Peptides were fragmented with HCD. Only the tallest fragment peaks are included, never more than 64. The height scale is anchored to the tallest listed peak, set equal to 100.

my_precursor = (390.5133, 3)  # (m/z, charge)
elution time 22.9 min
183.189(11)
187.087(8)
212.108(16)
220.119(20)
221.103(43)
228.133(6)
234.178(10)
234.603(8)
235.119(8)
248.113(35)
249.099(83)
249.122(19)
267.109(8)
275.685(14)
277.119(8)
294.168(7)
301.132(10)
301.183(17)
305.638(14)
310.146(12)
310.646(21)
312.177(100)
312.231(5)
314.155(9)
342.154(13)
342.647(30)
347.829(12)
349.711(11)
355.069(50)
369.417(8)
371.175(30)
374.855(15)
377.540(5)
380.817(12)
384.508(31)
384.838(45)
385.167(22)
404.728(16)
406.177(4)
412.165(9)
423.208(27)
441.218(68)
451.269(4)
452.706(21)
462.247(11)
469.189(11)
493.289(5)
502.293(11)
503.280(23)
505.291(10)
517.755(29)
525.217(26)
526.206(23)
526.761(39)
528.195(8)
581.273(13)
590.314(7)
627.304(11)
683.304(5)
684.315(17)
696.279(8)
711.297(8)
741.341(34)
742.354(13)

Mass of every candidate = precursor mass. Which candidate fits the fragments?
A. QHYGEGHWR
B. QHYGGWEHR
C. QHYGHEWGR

B, that is, QHYGGWEHR. Count the b and y ions that match: 4 for A, 8 for B and 4 for C.

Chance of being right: 0.99
Matched peaks: 312.177 -> y2 | 249.099 -> b2-NH3 | 441.218 -> y3 | 384.838 -> precursor-NH3+++ | 248.113 -> b2-H2O | 741.341 -> y6 | 384.508 -> precursor-H2O+++ | 371.175 -> y6++ | 423.208 -> y3-H2O | 525.217 -> b5-H2O | 526.206 -> b5-NH3 | 452.706 -> y7++ | 684.315 -> y5 | 212.108 -> y3-H2O++ | 305.638 -> y4-NH3++ | 347.829 -> y8+++ | 627.304 -> y4 | 301.132 -> internal HY | 314.155 -> y4++ | 412.165 -> b3-NH3 | 267.109 -> internal EH | 234.603 -> b4-H2O++ | 711.297 -> b6-H2O | 294.168 -> y2-H2O